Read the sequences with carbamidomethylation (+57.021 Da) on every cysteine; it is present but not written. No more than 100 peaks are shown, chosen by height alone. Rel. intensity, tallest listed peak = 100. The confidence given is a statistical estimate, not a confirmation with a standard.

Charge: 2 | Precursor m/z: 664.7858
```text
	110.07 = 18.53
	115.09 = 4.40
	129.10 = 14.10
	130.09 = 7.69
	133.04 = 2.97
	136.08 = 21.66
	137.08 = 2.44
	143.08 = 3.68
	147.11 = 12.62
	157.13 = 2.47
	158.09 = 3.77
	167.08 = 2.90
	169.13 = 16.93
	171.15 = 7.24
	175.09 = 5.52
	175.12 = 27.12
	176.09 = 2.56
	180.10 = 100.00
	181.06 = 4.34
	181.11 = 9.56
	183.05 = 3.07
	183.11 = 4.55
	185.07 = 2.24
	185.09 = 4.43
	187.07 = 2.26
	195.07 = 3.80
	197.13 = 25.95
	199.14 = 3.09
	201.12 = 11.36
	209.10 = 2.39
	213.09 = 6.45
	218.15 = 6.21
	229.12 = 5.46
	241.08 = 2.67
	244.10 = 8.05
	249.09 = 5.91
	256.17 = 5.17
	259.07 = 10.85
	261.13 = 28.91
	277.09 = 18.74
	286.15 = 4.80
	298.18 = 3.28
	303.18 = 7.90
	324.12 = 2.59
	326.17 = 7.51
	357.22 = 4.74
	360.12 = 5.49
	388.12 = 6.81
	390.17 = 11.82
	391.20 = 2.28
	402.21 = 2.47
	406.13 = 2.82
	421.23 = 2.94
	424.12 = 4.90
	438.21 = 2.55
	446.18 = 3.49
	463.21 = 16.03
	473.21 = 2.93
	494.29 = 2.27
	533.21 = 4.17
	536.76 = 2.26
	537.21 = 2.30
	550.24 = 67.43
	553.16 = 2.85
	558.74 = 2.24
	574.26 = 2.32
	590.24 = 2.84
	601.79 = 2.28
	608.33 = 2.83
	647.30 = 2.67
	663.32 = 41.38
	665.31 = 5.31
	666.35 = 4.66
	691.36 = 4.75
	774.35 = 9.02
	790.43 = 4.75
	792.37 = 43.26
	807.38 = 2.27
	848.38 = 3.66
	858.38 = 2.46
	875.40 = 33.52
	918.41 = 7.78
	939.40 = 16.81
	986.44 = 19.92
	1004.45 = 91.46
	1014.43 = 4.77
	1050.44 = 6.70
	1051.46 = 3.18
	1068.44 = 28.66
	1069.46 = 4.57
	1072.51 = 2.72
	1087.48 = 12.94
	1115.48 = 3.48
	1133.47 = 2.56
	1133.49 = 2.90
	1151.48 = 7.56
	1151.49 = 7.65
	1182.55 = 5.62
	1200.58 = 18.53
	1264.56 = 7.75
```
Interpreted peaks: 175.12 -> y_1, 303.18 -> y_2, 463.21 -> y_3, 550.24 -> y_4, 792.37 -> y_6, 939.40 -> y_7, 1068.44 -> y_8, 261.13 -> b_2, 390.17 -> b_3, 537.21 -> b_4, 158.09 -> y_1-NH3, 286.15 -> y_2-NH3, 446.18 -> y_3-NH3, 533.21 -> y_4-NH3, 774.35 -> y_6-H2O, 875.40 -> y_7-CH4SO, 1004.45 -> y_8-CH4SO, 1050.44 -> y_8-H2O, 1151.48 -> y_9-CH4SO, 197.13 -> b_2-CH4SO, 326.17 -> b_3-CH4SO, 388.12 -> int. EM(+15.99)E-H2O, 406.13 -> int. EM(+15.99)E, 424.12 -> int. M(+15.99)EM(+15.99), 553.16 -> int. M(+15.99)EM(+15.99)E, 133.04 -> immonium C(cam)
Candidates, best first:
1. IM(+15.99)EM(+15.99)ELSCQR (0.99)
PTMs: oxidation on M2 and oxidation on M4
Molecular formula: C51H89N15O20S3
Error: +0.0 ppm
Backbone bonds with an ion: 7 of 9
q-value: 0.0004
Order not shown by the fragments: I1-M2, E5-L6

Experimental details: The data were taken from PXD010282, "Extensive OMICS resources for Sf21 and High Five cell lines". Species listed for the study: Spodoptera frugiperda and Trichoplusia ni. Recorded for this sample: strain: Sf21; material: cells; extract: tryptic peptides, high pH reversed-phase prefractionated; method: MaxQuant Andromeda peak list, HCD FTMS. The peptides result from digestion with trypsin. The software merged each recognised isotope cluster into one peak at charge 1.